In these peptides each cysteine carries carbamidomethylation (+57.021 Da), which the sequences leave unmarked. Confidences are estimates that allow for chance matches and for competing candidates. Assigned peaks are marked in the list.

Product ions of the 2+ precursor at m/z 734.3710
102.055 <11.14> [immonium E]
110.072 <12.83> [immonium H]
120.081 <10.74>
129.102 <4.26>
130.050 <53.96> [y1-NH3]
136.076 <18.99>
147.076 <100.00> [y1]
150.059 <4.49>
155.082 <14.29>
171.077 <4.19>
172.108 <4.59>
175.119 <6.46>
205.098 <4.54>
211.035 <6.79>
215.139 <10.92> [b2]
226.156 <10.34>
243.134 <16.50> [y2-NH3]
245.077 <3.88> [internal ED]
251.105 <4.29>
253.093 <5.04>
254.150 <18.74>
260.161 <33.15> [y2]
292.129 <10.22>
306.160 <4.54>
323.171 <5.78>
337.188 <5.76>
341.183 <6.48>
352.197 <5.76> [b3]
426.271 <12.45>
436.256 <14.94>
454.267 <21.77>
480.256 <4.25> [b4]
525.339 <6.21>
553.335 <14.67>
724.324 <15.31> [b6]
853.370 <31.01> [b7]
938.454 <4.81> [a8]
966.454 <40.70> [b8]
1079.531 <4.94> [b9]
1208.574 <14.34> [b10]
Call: TIHQEDELIEIQ
Estimated probability: 0.99
Alternative assignments: n/a
Monoisotopic mass: 1466.7253 Da
Bonds covered: 9 of 11
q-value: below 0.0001
Peptide ends: one end was not made by the enzyme
Order not fixed by the main ion series: T1-I2, E5-D6

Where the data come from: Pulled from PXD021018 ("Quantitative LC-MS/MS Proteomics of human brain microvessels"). The sample was prepared from Homo sapiens. Label-free quantitative proteomics of microvessels isolated from human brain samples to measure drug-metabolizing enzymes, transporters and other proteins for use in physiologically based pharmacokinetic models. The samples are individual donor brains. The sample: material: brain microvessels; extract: tryptic peptides (FASP). Digestion: trypsin. For these measurements the instrument was Q Exactive HF and fragmentation was done by HCD.